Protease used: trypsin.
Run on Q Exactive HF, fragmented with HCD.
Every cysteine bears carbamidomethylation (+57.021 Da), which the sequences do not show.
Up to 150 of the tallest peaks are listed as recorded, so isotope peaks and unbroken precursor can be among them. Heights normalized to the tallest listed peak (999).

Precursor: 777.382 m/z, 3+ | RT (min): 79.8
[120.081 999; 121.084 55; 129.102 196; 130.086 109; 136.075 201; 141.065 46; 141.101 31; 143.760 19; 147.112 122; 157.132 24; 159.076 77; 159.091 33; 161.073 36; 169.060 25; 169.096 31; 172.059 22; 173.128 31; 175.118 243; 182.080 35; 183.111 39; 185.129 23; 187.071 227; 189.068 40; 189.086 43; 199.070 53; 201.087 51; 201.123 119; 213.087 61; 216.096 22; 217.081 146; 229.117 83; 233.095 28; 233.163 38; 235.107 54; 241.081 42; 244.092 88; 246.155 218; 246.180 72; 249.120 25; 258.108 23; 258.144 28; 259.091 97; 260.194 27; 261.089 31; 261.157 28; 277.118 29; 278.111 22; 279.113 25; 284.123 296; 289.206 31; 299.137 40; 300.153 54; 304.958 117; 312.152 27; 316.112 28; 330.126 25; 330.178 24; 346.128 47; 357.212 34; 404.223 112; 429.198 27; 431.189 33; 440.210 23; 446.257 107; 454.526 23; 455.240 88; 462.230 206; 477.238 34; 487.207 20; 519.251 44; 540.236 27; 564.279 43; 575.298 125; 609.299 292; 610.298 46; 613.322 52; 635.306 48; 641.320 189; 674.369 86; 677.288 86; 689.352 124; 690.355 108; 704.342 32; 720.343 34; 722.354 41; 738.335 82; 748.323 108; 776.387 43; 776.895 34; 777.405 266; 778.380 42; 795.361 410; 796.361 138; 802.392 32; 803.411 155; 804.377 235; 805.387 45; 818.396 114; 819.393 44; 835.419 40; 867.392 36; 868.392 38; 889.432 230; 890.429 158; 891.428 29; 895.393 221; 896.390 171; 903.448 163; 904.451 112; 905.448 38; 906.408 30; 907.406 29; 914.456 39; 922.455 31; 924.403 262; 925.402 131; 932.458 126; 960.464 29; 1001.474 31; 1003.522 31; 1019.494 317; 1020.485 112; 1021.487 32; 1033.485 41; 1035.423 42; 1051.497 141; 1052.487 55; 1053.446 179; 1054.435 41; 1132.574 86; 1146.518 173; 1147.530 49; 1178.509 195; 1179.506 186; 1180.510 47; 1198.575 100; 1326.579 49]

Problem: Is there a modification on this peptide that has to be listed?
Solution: None.

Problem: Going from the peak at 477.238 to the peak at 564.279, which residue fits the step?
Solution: The gap amounts to 87.041; the matching residue is serine (S) at residue mass 87.032.

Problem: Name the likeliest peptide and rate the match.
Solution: KNYASASLSEFLSEEVEAEVK [near certain]

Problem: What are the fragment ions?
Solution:
120.081  F immonium
1019.494  y9
136.075  Y immonium
129.102  y1-H2O
803.411  y7
1051.497  b10
932.458  y8
575.298  y5
147.112  y1
818.396  b8-NH3
130.086  y1-NH3
446.257  y4
1198.575  b11
674.369  y6
1132.574  y10
246.180  y2
121.084  F immonium M+1
300.153  internal-VEA
635.306  b6
819.393  b8-NH3 M+1
564.279  b5
1033.485  b10-H2O
722.354  b7
835.419  b8
914.456  y8-H2O
477.238  b4
357.212  y3-H2O
704.342  b7-H2O
1001.474  y9-H2O
922.455  b9
429.198  internal-EVEA
330.126  internal-EAE

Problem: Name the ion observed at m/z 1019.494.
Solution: The peak at m/z 1019.494 is assigned to y9, which represents the last 9 residues (SEEVEAEVK), charge 1+.

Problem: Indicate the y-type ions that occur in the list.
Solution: y1, y2, y4, y5, y6, y7, y8, y9 and y10.

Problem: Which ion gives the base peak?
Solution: The peak at m/z 120.081 is F immonium: the immonium ion of phenylalanine.